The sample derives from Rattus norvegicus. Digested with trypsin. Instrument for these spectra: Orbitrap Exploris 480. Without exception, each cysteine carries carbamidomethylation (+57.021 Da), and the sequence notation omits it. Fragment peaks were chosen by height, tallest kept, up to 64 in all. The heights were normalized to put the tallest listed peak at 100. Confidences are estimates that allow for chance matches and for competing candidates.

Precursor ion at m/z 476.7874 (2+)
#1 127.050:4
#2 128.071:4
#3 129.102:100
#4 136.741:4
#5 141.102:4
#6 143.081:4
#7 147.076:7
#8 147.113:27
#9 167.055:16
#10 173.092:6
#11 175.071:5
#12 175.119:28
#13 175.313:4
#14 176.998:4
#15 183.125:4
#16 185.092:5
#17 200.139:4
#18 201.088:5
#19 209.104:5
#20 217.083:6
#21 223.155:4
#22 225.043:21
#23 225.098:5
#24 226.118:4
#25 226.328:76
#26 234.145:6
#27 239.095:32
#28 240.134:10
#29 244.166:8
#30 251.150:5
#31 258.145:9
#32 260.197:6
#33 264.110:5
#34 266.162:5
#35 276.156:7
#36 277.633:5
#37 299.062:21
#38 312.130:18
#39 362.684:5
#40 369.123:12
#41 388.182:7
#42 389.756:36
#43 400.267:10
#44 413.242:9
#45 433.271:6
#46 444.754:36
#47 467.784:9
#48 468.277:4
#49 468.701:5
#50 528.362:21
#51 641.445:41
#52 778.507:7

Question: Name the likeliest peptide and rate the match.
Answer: SSHLKRPK (prob. 99%)

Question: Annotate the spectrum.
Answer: 129.102 (y1-H2O), 147.076 (a2), 147.113 (y1), 175.071 (b2), 244.166 (y2), 312.130 (b3), 389.756 (y6++), 400.267 (y3), 433.271 (y7++), 467.784 (prec-H2O++), 468.277 (prec-NH3++), 528.362 (y4), 641.445 (y5), 778.507 (y6)

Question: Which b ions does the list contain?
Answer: b2 and b3.